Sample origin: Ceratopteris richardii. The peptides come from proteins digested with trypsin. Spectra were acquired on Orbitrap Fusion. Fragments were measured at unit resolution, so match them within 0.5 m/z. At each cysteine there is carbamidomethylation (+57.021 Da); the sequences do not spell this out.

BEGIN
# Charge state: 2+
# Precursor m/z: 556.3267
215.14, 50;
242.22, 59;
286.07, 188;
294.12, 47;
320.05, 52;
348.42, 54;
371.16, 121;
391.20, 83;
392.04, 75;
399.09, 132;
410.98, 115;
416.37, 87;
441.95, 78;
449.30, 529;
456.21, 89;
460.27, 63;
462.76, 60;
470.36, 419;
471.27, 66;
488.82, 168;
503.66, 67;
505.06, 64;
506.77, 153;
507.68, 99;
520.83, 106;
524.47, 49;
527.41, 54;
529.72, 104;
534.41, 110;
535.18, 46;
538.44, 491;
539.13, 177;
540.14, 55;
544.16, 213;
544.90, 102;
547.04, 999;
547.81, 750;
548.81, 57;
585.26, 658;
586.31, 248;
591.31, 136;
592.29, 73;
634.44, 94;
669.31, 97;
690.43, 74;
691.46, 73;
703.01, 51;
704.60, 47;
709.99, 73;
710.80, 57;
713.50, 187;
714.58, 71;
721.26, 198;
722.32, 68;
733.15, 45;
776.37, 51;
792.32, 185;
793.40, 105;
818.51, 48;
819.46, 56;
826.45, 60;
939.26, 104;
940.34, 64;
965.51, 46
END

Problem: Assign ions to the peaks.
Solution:
585.26 y5
713.50 y6
826.45 y7
449.30 y8 2+
506.77 y9 2+
215.14 b2
286.07 b3
399.09 b4
527.41 b5
371.16 a4
547.04 prec-H2O 2+
586.31 y5 isotope
714.58 y6 isotope

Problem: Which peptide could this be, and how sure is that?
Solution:
1. VDALKPIAER - very high, 98%

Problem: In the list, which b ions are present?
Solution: b2, b3, b4 and b5.

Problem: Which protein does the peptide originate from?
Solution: NADP-dependent oxidoreductase domain-containing protein (KP509_20G035300, A0A8T2SF33), residues 169 to 178 (shared; other genes: 3).

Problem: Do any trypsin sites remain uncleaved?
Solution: No, none.